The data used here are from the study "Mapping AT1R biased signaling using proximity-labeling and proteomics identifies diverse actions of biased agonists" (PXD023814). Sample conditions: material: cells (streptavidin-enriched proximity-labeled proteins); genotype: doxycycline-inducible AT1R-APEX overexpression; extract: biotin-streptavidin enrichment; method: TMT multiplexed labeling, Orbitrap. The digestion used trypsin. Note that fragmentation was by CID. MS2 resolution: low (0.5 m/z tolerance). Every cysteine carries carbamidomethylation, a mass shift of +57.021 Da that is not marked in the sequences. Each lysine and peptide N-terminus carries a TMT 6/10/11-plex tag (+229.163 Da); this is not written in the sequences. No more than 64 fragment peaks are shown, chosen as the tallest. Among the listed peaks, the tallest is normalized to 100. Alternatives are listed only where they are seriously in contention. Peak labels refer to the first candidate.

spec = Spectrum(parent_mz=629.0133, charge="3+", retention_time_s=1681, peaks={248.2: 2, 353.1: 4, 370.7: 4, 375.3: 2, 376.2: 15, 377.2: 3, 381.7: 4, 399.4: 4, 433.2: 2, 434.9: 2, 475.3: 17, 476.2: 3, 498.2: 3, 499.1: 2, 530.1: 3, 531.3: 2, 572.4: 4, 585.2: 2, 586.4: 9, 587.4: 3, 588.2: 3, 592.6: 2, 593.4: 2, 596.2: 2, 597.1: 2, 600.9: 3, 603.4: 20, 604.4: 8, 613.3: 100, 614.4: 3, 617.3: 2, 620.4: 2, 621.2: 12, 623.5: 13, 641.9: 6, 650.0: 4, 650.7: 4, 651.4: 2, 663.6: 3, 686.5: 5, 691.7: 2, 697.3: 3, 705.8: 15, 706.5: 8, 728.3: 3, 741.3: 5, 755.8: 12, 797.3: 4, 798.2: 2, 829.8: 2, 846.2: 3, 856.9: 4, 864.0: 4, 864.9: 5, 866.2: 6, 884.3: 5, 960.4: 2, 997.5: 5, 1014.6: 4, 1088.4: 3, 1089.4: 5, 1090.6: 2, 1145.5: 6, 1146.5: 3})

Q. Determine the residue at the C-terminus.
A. Lysine, i.e. K.

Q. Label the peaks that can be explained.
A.
  376.2 y1 +K
  475.3 y2 +V
  603.4 y3 +Q
  797.3 y5 +GH
  650.0 y9^2
  686.5 b4
  1088.4 b7 +CLE
  1145.5 b8 +G
  755.8 b11^2 +HQV
  586.4 y3-NH3
  377.2 y1 iso1
  476.2 y2 iso1
  604.4 y3 iso1
  798.2 y5 iso1
  1146.5 b8 iso1

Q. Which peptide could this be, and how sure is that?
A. DLEVCLEGHQVK
Reliability: 99%

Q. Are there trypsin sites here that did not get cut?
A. Count: 0.

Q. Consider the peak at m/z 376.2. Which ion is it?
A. That peak, m/z 376.2, is y1: the last residue (K), charge 1+.

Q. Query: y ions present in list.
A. y1, y2, y3, y5 and y9.

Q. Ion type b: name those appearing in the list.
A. b4, b7, b8 and b11.